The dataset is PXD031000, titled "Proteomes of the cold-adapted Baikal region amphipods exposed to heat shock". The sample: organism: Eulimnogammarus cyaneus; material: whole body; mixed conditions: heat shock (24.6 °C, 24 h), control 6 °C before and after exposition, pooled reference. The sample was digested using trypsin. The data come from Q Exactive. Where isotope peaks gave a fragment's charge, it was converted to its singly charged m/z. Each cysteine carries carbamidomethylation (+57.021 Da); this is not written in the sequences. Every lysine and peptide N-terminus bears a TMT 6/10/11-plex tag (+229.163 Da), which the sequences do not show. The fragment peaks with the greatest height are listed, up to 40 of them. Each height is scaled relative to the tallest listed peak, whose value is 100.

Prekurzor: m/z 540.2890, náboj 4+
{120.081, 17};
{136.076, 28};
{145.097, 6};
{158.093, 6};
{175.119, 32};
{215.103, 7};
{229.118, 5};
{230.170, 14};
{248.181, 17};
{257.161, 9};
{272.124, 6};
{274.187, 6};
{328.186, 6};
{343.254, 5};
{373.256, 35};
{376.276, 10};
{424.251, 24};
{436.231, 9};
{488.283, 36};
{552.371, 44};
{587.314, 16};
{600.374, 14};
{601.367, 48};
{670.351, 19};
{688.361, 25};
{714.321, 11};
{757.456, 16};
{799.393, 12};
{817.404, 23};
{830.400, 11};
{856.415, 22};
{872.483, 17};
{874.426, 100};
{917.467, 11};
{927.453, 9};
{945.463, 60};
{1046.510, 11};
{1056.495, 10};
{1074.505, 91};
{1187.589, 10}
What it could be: {"GHYTEGAELVDGVLDVVR": 0.99}
Mods: only the fixed ones
Precursor mass error: +0.0 ppm
Explained intensity: 83%
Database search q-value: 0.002
Explained peaks: 136.076 = Imm-Y; 158.093 = y1-NH3; 175.119 = y1; 215.103 = internal VD; 229.118 = internal LD; 230.170 = cleaved tag; 257.161 = y2-NH3; 272.124 = internal VDG; 274.187 = y2; 328.186 = internal LVD; 373.256 = y3; 424.251 = b2; 488.283 = y4; 587.314 = b3; 601.367 = y5; 670.351 = b4-H2O; 688.361 = b4; 757.456 = y7; 799.393 = b5-H2O; 817.404 = b5; 856.415 = b6-H2O; 872.483 = y8; 874.426 = b6; 917.467 = a7; 927.453 = b7-H2O; 945.463 = b7; 1046.510 = a8; 1056.495 = b8-H2O; 1074.505 = b8; 1187.589 = b9